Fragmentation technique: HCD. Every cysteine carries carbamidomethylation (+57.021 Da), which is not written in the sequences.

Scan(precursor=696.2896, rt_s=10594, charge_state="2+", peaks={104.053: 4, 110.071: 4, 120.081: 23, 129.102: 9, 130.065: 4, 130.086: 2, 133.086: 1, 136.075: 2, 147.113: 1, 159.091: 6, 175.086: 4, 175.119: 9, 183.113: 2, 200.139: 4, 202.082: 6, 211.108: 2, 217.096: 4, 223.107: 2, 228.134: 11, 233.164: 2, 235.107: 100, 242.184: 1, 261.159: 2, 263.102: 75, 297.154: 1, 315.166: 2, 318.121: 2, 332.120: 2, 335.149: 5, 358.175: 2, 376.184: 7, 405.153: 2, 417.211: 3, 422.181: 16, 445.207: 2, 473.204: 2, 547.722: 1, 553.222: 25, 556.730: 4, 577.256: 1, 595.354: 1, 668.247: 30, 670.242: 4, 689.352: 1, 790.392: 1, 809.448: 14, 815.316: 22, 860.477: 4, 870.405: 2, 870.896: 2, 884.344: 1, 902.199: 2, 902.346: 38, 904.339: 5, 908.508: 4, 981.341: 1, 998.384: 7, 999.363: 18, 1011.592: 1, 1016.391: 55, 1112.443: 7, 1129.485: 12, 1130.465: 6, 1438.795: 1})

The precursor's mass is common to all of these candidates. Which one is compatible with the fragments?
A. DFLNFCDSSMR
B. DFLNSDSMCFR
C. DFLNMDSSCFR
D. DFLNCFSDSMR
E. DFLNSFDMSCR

Answer E: DFLNSFDMSCR. Matches among the b and y ions: 6 for A, 8 for B, 6 for C, 7 for D and 11 for E.

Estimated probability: 99%
Interpreted peaks: 175.119 is y1; 335.149 is y2; 422.181 is y3; 553.222 is y4; 668.247 is y5; 815.316 is y6; 902.346 is y7; 1016.391 is y8; 263.102 is b2; 376.184 is b3; 577.256 is b5; 318.121 is y2-NH3; 405.153 is y3-NH3; 884.344 is y7-H2O; 998.384 is y8-H2O; 999.363 is y8-NH3; 1112.443 is y9-NH3; 556.730 is y9-NH3++; 358.175 is b3-H2O; 473.204 is b4-NH3; 235.107 is a2; 200.139 is int(LN-CO); 202.082 is int(NS); 228.134 is int(LN); 233.164 is int(FL-CO); 261.159 is int(FL); 297.154 is int(LNS-H2O); 315.166 is int(LNS); 104.053 is Imm-M; 120.081 is Imm-F